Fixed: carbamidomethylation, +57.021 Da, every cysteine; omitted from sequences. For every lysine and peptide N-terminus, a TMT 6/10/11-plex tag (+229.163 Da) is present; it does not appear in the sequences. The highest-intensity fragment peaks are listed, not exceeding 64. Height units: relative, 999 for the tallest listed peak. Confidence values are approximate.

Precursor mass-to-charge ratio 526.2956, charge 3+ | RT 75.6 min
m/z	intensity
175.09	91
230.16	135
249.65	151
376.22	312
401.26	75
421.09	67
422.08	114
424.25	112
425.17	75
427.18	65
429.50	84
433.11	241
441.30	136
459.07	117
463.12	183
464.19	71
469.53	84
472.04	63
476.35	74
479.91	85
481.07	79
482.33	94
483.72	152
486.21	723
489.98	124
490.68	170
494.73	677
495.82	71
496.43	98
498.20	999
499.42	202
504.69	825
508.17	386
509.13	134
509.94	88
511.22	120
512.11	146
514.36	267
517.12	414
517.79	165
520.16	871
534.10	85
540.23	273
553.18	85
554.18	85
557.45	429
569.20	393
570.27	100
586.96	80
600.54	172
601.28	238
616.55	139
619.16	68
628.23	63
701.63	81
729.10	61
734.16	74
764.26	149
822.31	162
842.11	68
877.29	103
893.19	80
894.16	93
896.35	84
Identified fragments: 175.09 is y1 +R; 401.26 is y3 +LL; 498.20 is y4 +P; 569.20 is y5 +A; 479.91 is y8++ +DNC; 504.69 is b6++; 540.23 is b7++ +A; 570.27 is y5 M+1
Proposed peptides:
1. YLLDNCAPLLR (very strong, 99%)
Molecular formula: C68[13C]4H118N17[15N]O19S
Error: +0.2 ppm
Backbone bonds with an ion: 5 of 10
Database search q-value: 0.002
Organism: Mus musculus

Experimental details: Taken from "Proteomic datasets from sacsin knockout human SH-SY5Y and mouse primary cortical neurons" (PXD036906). Sample: Mus musculus. Cleavage enzyme: trypsin. Fragmented by CID. Fragment masses are of low resolution, good to about 0.5 m/z.